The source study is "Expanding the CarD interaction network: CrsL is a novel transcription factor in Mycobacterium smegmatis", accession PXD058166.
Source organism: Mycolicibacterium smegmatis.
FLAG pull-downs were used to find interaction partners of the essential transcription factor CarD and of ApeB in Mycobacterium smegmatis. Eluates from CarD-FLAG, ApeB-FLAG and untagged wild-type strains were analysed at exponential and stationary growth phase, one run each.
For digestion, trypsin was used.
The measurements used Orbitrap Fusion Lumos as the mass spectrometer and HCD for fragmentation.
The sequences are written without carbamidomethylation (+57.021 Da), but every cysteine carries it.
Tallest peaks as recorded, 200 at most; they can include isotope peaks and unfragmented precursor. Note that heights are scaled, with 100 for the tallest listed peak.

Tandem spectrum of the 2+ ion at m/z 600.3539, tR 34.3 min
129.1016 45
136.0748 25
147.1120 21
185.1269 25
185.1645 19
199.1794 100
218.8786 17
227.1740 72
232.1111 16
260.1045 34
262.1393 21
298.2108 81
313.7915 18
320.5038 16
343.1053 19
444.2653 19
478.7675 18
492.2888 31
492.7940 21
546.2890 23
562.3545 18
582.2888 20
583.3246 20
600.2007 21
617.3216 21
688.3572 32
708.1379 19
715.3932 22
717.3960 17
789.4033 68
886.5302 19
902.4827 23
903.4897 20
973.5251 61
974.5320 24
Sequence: LLALTAAAQEKA (99%)
Formula: C53H94N14O17 | Monoisotopic mass: 1198.6921 Da | Precursor mass error: +0.9 ppm | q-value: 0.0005 | Protein match: ATP/GTP-binding integral membrane protein (MSMEG_2788, A0QW31) | Position in protein: 334-345 | Taxon: Mycolicibacterium smegmatis | Precursor neutral mass: 1198.693 Da | Order taken from the database: A8-A12
Matched peaks: 185.13 [int(LA)], 199.18 [a2], 227.17 [b2], 298.21 [b3], 546.29 [y5], 617.32 [y6], 688.36 [y7], 789.40 [y8], 902.48 [y9], 903.49 [y9 isotope], 973.53 [y10], 974.53 [y10 isotope]